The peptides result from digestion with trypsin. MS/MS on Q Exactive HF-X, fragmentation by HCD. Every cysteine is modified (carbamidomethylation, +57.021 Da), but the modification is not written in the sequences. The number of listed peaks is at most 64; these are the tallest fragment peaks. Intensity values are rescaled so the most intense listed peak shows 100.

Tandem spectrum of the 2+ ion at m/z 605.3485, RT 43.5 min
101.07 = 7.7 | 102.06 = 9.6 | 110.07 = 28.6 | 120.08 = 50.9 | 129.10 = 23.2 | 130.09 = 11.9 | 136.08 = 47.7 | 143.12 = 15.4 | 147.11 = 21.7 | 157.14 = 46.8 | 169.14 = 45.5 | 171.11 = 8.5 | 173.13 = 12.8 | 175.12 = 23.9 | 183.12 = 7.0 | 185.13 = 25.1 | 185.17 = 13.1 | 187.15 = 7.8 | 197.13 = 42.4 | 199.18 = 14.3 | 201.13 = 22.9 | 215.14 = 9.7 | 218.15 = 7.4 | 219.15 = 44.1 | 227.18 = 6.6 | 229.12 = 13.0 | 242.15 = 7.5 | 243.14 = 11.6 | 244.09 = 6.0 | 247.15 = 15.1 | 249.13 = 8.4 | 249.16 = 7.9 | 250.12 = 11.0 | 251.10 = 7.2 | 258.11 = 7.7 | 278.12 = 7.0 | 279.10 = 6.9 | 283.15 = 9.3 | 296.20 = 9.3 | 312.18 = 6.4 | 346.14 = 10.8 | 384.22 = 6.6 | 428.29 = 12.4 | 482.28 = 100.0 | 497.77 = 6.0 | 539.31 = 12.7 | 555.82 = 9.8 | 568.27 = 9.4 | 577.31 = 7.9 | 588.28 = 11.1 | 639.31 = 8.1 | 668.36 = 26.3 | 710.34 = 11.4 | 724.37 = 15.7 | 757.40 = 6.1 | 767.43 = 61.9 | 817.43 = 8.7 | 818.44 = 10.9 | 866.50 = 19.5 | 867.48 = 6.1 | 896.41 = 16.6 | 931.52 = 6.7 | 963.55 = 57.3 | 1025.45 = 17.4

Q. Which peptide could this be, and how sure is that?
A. VFPVVENLHR
Estimated confidence: 0.99

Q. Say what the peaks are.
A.
immonium E	102.06
immonium H	110.07
immonium F	120.08
y1	175.12
a2	219.15
b2	247.15
int(PVV)	296.20
y2	312.18
y6^2	384.22
y8^2	482.28
y4	539.31
y9^2	555.82
y5	668.36
y6	767.43
y7	866.50
y8	963.55

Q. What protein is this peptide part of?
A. N5-carboxyaminoimidazole ribonucleotide synthase (purK, A0AAW8RAD9, Carnobacterium divergens), residues 208 to 217 (other genes whose proteins hold it: 1).

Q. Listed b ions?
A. b2.